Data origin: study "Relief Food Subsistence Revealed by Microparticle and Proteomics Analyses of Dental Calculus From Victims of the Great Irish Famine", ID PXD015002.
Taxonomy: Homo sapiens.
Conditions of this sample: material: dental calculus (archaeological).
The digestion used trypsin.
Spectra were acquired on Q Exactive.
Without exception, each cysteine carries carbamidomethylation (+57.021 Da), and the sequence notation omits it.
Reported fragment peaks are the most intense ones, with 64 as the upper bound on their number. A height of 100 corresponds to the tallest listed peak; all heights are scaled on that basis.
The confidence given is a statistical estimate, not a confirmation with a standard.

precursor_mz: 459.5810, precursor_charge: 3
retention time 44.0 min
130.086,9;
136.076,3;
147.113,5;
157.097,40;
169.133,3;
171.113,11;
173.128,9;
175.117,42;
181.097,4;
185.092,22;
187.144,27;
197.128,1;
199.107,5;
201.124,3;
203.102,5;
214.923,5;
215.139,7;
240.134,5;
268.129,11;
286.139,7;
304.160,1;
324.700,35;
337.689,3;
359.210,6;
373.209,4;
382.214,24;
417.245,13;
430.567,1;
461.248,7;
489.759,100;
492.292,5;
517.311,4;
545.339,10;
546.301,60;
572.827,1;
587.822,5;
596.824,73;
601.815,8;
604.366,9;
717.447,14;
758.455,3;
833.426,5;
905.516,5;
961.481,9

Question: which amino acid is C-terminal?
The residue is arginine (R).

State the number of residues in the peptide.
Residues: 13.

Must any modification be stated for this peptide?
Yes, it bears deamidation on N8.

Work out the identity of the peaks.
[(175.117, "y1 +R"), (492.292, "y4 +AFV"), (324.700, "y5 2+ +R"), (382.214, "y6 2+ +N(+0.98)"), (461.248, "y8 2+ +AS"), (489.759, "y9 2+ +G"), (546.301, "y10 2+ +L"), (596.824, "y11 2+ +T"), (430.567, "y12 3+ +P"), (185.092, "b2 +SP"), (286.139, "b3 +T"), (601.815, "b12 2+"), (833.426, "y7-NH3"), (961.481, "y9-NH3"), (587.822, "y11-H2O 2+"), (268.129, "b3-H2O"), (157.097, "a2"), (171.113, "int(LG)"), (181.097, "int(PT-H2O)"), (187.144, "int(TL-CO)"), (197.128, "int(TL-H2O)"), (199.107, "int(PT)"), (215.139, "int(TL)")]

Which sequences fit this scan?
SPTLGASN(+0.98)RAFVR
Assignment confidence: 0.99